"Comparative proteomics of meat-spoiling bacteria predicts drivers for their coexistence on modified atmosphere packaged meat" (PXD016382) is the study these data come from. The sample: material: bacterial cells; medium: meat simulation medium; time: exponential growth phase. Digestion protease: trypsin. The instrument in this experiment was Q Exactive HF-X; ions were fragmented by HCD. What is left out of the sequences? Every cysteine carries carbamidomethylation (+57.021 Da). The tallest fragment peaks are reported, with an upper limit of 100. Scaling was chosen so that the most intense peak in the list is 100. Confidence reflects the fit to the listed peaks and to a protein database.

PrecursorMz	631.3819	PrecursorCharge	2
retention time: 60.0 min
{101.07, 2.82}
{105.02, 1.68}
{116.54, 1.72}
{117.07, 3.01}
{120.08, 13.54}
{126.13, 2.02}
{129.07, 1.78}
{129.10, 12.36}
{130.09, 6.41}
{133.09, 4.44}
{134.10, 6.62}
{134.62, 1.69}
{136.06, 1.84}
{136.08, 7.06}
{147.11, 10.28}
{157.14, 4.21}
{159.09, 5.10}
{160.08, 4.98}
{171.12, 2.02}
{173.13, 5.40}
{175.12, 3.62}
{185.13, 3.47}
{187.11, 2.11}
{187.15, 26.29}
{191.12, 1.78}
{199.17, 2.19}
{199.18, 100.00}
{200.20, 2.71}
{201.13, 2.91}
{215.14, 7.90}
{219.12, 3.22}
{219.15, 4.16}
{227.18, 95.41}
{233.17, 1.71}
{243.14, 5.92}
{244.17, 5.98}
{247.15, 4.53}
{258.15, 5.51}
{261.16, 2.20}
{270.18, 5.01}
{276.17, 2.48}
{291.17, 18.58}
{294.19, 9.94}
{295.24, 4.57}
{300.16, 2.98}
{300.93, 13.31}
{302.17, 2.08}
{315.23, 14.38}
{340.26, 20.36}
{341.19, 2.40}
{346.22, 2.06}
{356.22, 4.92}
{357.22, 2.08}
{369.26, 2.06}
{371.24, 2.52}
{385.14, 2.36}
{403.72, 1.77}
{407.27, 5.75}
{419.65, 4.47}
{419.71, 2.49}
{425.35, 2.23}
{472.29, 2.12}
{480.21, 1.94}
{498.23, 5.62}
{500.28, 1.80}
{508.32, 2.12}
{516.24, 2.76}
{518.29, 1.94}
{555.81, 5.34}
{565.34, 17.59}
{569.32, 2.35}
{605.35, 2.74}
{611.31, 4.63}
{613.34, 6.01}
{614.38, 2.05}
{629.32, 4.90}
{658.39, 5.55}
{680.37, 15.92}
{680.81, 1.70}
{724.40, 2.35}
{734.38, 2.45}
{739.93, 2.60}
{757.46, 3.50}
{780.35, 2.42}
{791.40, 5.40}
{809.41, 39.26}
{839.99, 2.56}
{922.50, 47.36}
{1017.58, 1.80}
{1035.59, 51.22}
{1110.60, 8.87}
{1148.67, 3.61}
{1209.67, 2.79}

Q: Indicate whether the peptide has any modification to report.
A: Nope.

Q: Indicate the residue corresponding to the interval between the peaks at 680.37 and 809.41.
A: A gap of 129.04 fits glutamate (E), residue mass 129.04.

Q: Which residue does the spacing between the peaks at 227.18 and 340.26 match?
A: The peaks are 113.08 apart, matching leucine or isoleucine (L/I) with residue mass 113.08.

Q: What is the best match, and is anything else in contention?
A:
1. LLLLEDGTIFK: high

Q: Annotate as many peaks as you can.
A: {"imm F": 120.08, "y(1)-H2O": 129.10, "y(1)-NH3": 130.09, "y(1)": 147.11, "int. TI-CO": 187.15, "a(2)": 199.18, "int. TI": 215.14, "b(2)": 227.18, "int. IF-CO": 233.17, "int. LE": 243.14, "int. IF": 261.16, "y(2)-H2O": 276.17, "y(2)": 294.19, "b(3)": 340.26, "int. LLE": 356.22, "y(3)": 407.27, "y(4)": 508.32, "y(5)": 565.34, "y(6)": 680.37, "y(7)-H2O": 791.40, "y(7)": 809.41, "y(8)": 922.50, "y(9)-H2O": 1017.58, "y(9)": 1035.59, "y(10)": 1148.67}

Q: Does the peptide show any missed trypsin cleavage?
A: No missed cleavages.

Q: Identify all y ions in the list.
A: y1, y2, y3, y4, y5, y6, y7, y8, y9 and y10.

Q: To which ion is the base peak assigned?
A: The identity of the m/z 199.18 peak is a(2): the first 2 residues (LL), charge 1+, minus CO.